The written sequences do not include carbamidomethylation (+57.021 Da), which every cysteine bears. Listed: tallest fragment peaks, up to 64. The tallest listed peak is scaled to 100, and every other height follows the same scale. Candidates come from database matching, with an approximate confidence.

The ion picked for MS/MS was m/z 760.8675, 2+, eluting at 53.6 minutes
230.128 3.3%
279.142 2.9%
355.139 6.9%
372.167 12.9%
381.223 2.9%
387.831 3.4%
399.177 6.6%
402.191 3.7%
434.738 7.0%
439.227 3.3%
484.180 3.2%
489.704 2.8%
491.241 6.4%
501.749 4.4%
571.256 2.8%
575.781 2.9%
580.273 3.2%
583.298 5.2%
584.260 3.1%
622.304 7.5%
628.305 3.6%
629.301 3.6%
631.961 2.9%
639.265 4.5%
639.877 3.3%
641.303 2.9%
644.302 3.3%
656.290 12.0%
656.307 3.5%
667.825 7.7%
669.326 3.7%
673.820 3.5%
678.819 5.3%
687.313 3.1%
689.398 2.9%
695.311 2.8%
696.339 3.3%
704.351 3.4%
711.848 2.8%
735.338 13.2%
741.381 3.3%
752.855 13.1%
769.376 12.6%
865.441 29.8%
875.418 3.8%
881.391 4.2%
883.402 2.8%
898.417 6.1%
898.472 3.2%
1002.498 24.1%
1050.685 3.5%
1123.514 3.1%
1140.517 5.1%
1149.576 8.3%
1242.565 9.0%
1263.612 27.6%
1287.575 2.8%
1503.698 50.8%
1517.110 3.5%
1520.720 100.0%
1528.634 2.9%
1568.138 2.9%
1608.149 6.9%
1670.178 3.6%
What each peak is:
y8: 865.441
y9 +H: 1002.498
y9 2+: 501.749
y10 +F: 1149.576
y11 +N: 1263.612
y12 2+ +A: 667.825
b3 +WAN: 372.167
b5 +FH: 656.290
b6 +L: 769.376
b7 +E: 898.417
b10 +NAG: 1140.517
b11 +F: 1287.575
b11 2+: 644.302
y7-NH3: 735.338
b3-NH3: 355.139
b5-NH3: 639.265
b7-NH3: 881.391
b12-H2O 2+: 678.819
a2: 230.128
a6: 741.381
parent: 1520.720
int NFH: 399.177
Sequences that fit:
1) WANFHLENAGFSK	0.99
Elemental formula: C71H97N19O19
Calculated monoisotopic mass: 1519.7208 Da
Precursor mass error: -0.2 ppm
Intensity explained: 59%
Bond coverage: 9 of 12
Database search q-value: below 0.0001
Precursor neutral mass: 1519.720 Da
Order not shown by the fragments: N8-G10, S12-K13

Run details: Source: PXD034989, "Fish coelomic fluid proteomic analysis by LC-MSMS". Digestion: trypsin. Spectra from timsTOF Pro.